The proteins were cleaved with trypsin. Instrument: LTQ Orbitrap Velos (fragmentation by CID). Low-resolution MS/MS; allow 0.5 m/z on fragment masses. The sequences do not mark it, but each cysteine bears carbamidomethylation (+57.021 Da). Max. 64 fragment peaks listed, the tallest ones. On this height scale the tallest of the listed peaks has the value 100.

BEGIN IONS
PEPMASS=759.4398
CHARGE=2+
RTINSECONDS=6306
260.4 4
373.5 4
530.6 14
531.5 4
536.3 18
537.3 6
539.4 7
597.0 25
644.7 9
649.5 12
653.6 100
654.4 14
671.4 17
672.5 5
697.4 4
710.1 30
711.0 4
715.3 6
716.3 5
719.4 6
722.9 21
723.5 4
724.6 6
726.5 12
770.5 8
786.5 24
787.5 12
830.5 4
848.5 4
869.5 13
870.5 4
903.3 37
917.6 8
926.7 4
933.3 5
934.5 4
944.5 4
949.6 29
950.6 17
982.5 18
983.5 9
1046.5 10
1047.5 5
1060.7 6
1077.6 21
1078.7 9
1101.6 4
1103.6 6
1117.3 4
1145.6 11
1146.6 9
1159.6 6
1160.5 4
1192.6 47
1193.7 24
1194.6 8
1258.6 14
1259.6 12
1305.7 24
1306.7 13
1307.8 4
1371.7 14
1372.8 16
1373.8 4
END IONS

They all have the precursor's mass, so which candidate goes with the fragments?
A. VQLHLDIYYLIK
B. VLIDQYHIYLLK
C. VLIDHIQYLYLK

The peptide is VLIDQYHIYLLK (B). Looking at matched b and y ions, we get 8 for A, 18 for B and 12 for C.

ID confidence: near certain
Annotation: 536.3: y(4); 537.3: y(4) isotope; 539.4: y(8)++; 597.0: y(9)++; 649.5: y(5); 653.6: y(10)++; 710.1: y(11)++; 715.3: b(6)-NH3; 786.5: y(6); 787.5: y(6) isotope; 869.5: b(7); 870.5: b(7) isotope; 949.6: y(7); 950.6: y(7) isotope; 982.5: b(8); 983.5: b(8) isotope; 1060.7: y(8)-NH3; 1077.6: y(8); 1078.7: y(8) isotope; 1145.6: b(9); 1146.6: b(9) isotope; 1192.6: y(9); 1193.7: y(9) isotope; 1258.6: b(10); 1259.6: b(10) isotope; 1305.7: y(10); 1306.7: y(10) isotope; 1371.7: b(11)